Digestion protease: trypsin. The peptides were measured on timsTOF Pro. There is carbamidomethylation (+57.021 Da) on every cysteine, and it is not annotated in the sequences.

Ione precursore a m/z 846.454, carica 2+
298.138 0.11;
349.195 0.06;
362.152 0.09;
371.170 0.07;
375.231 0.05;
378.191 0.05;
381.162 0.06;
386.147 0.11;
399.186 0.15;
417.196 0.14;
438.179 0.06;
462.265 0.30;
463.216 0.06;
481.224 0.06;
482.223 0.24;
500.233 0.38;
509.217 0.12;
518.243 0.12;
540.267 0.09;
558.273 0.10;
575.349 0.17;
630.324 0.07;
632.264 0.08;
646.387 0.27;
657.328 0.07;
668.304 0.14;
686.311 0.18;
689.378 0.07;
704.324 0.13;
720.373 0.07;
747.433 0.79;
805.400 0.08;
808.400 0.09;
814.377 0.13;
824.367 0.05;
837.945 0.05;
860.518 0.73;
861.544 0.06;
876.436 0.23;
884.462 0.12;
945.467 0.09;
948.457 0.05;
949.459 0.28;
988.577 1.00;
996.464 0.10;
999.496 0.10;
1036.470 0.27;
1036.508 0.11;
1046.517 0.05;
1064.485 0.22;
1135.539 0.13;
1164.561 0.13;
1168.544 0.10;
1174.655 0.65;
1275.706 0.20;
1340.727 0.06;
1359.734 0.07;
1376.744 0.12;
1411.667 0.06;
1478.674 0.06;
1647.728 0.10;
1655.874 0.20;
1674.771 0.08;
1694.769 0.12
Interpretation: DSITTWQITAISLSR
Reliability: firm, 99%
Elemental formula: C74H122N20O25 | Calculated mass: 1690.8890 Da | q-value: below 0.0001 | Protein: Complement C3 (LOC115177199, A0A674DTC4) | Observed mass: 1690.893 Da | Order not shown by the fragments: D1-I3, L13-R15
Peak labels: 375.231 (y3), 462.265 (y4), 575.349 (y5), 646.387 (y6), 747.433 (y7), 860.518 (y8), 988.577 (y9), 1174.655 (y10), 1275.706 (y11), 1376.744 (y12), 417.196 (b4), 518.243 (b5), 704.324 (b6), 945.467 (b8), 1046.517 (b9), 1359.734 (y12-NH3), 298.138 (b3-H2O), 399.186 (b4-H2O), 500.233 (b5-H2O), 686.311 (b6-H2O), 814.377 (b7-H2O), 837.945 (p-NH3 2+)